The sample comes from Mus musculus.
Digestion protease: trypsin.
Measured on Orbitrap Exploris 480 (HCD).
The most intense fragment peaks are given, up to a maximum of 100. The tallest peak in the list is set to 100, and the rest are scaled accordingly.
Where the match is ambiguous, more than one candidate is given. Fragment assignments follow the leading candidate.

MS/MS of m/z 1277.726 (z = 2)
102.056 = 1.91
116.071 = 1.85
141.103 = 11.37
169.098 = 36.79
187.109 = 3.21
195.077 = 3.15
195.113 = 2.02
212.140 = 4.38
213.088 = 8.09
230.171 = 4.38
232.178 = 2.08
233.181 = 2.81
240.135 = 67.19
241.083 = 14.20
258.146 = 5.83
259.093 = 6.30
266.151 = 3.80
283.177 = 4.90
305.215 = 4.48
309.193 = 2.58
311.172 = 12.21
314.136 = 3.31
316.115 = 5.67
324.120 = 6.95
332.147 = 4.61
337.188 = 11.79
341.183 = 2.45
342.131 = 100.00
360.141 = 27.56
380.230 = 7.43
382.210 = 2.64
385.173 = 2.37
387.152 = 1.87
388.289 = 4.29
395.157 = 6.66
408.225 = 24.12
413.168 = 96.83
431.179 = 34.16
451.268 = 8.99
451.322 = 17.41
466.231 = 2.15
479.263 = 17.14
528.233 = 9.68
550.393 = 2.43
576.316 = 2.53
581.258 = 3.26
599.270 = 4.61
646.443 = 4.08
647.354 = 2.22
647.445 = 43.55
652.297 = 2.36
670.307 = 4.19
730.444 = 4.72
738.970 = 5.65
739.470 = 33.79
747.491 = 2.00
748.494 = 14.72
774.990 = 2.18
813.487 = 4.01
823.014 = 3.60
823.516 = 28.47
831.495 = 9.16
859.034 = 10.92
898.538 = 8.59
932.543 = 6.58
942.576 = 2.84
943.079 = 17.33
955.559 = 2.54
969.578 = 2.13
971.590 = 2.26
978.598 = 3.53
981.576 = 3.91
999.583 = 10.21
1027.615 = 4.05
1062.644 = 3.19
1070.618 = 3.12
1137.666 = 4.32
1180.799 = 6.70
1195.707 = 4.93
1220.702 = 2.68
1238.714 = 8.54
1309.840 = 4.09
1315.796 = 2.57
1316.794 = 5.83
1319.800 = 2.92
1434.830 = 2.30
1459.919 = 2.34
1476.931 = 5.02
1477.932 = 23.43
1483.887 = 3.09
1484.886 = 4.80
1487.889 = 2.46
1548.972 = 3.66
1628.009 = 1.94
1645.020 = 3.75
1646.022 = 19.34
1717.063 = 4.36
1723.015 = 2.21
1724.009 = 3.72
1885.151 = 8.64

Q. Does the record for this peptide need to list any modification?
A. Yes. Modification entry: acetylation on the N-terminus, a TMTpro tag on K16 and a TMTpro tag on K20.

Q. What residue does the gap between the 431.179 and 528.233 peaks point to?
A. A gap of 97.054 fits proline (P), residue mass 97.053.

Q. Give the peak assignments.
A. 451.322 is y1+ +K(tmtpro), 550.393 is y2+ +V, 647.445 is y3+ +P, 748.494 is y4+ +T, 1180.799 is y5+ +K(tmtpro), 1309.840 is y6+ +E, 1477.932 is y8+ +PA, 1548.972 is y9+ +A, 1646.022 is y10+ +P, 823.516 is y10++, 1717.063 is y11+ +A, 859.034 is y11++, 1885.151 is y13+ +PA, 943.079 is y13++, 978.598 is y14++ +A, 1062.644 is y16++ +PA, 259.093 is b2+ +(ac)-SE, 360.141 is b3+ +T, 431.179 is b4+ +A, 528.233 is b5+ +P, 599.270 is b6+ +A, 670.307 is b7+ +A, 1459.919 is y8-H2O+, 1628.009 is y10-H2O+, 241.083 is b2-H2O+, 342.131 is b3-H2O+, 413.168 is b4-H2O+, 581.258 is b6-H2O+, 652.297 is b7-H2O+, 102.056 is a1+, 332.147 is a3+, 141.103 is internal-AP-CO, 169.098 is internal-AP, 240.135 is internal-APA, 266.151 is internal-PAP, 311.172 is internal-APAA, 337.188 is internal-PAAP, 341.183 is internal-TAPA, 408.225 is internal-PAAPA, 466.231 is internal-PAPAE, 479.263 is internal-PAAPAA, 730.444 is internal-PAEK(tmtpro), 831.495 is internal-PAEK(tmtpro)T, 898.538 is internal-PAPAEK(tmtpro), 305.215 is cleaved tag

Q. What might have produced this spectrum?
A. {"(ac)-SETAPAAPAAPAPAEK(tmtpro)TPVK(tmtpro)": "99%"}

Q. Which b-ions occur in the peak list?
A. b2, b3, b4, b5, b6 and b7.

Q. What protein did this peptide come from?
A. Histone H1.4 (H1-4, P43274), residues 2 to 21.

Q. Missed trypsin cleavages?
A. 1 (after K16).